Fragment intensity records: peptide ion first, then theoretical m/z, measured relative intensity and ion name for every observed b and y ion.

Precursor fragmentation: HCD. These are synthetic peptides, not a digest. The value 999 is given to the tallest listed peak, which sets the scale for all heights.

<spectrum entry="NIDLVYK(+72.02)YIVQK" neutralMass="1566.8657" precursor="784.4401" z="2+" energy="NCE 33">
<mz_array>147.113 228.134 275.171 343.161 374.240 456.245 487.324 507.287 555.314 650.387 718.377 850.503 918.493 1013.567 1112.635 1225.719 1340.746</mz_array>
<intensity_array>180 744 155 999 311 258 233 25 60 294 24 229 22 612 304 121 287</intensity_array>
<annotation>"y1" "b2" "y2" "b3" "y3" "b4" "y4" "y7(2+)" "b5" "y5" "b6" "y6" "b7" "y7" "y8" "y9" "y10"</annotation>
</spectrum>

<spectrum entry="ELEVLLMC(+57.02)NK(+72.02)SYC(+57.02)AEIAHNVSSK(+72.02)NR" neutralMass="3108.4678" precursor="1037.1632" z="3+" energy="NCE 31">
<mz_array>175.119 243.134 245.143 289.162 332.175 372.177 471.245 489.278 507.260 542.778 576.310 584.329 651.825 663.342 697.413 699.360 776.873 828.454 876.453 904.423 1013.512 1084.549 1174.540 1224.074 1267.590 1326.676 1389.675 1397.713 1552.739 1807.839</mz_array>
<intensity_array>740 410 169 113 112 999 440 286 30 170 224 213 28 429 147 313 330 118 576 76 90 377 33 67 53 35 42 62 73 82</intensity_array>
<annotation>"y1" "b2" "y3(2+)" "y2" "y5(2+)" "b3" "b4" "y3" "y8(2+)" "y9(2+)" "y4" "b5" "b10(2+)" "y5" "b6" "y12(2+)" "b12(2+)" "b7" "y7" "y15(2+)" "y8" "y9" "b19(2+)" "b20(2+)" "b21(2+)" "y11" "b11" "y12" "b12" "y15"</annotation>
</spectrum>

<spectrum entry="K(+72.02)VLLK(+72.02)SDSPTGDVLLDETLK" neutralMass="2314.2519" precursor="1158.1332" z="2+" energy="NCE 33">
<mz_array>147.113 260.197 300.192 361.245 413.276 490.287 526.360 605.314 718.398 831.482 930.551 1102.599 1300.699 1387.731 1502.758 1589.791 1789.907</mz_array>
<intensity_array>236 122 930 133 999 233 170 199 209 140 178 116 395 180 137 346 146</intensity_array>
<annotation>"y1" "y2" "b2" "y3" "b3" "y4" "b4" "y5" "y6" "y7" "y8" "y10" "y12" "y13" "y14" "y15" "y16"</annotation>
</spectrum>

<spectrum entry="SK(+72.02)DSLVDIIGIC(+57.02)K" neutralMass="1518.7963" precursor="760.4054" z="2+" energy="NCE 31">
<mz_array>147.113 288.155 403.182 477.249 490.214 603.298 702.367 716.889 817.394 818.444</mz_array>
<intensity_array>130 999 799 151 145 69 43 18 45 66</intensity_array>
<annotation>"y1" "b2" "b3" "y4" "b4" "b5" "b6" "y12(2+)" "b7" "y7"</annotation>
</spectrum>